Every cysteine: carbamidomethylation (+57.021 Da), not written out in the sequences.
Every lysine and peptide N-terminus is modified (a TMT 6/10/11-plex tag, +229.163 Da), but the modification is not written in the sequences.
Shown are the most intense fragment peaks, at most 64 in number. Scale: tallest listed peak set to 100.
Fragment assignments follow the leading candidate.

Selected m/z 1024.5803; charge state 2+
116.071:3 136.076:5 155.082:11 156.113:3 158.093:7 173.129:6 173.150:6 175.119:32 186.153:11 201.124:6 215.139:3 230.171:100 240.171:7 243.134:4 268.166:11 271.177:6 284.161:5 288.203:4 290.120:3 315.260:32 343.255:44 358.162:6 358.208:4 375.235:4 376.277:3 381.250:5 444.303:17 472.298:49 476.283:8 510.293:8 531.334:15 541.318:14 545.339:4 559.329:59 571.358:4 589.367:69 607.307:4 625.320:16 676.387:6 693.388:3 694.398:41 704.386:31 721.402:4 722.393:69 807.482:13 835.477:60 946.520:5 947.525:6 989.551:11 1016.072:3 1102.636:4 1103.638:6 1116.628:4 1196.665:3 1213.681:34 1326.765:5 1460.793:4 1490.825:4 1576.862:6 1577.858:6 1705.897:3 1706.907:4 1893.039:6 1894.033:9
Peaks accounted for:
| m/z | ion |
|---|---|
| 230.17 | cleaved tag |
| 589.37 | y5 |
| 722.39 | b4 |
| 835.48 | b5 |
| 559.33 | b3 |
| 472.30 | b2 |
| 343.26 | b1 |
| 694.40 | a4 |
| 1213.68 | y11 |
| 315.26 | a1 |
| 175.12 | y1 |
| 444.30 | a2 |
| 625.32 | internal PGILED |
| 531.33 | a3 |
| 541.32 | b3-H2O |
| 807.48 | a5 |
| 155.08 | internal PG |
| 989.55 | b7 |
| 268.17 | internal LPG |
| 510.29 | internal PGILE |
| 476.28 | y4 |
| 158.09 | y1-NH3 |
| 1577.86 | y14 iso1 |
| 173.13 | internal SI-CO |
| 1576.86 | y14 |
| 358.16 | internal LED |
| 947.53 | y8 iso1 |
| 271.18 | y2-NH3 |
| 201.12 | internal SI |
| 136.08 | imm. Y |
| 946.52 | y8 |
| 1326.77 | y12 |
| 381.25 | internal LPGI |
| 358.21 | y3-NH3 |
| 1116.63 | y10 |
| 375.24 | y3 |
| 1102.64 | b8 |
| 571.36 | y5-H2O |
| 288.20 | y2 |
| 1706.91 | y15 iso1 |
| 243.13 | internal LE |
| 1016.07 | parent-NH3 2+ |
| 1705.90 | y15 |
| 215.14 | internal IT |
Top candidate: LESYLPGILEDITSIR, very high
Cleavages seen: 13 of 15
Species: Mus musculus
Observed mass: 2047.146 Da

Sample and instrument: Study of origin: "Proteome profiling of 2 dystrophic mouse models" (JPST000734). Species sampled: Mus musculus. Conditions of this sample: strain: C57BL/6 background; material: tibialis anterior muscle; health: mixed: healthy and Duchenne muscular dystrophy models; multiplexed genotypes: wild type, mdx, mdx52 (3 mice each); fraction: IEF fraction 22. Protease for the digest: trypsin. Measured on Q Exactive (HCD).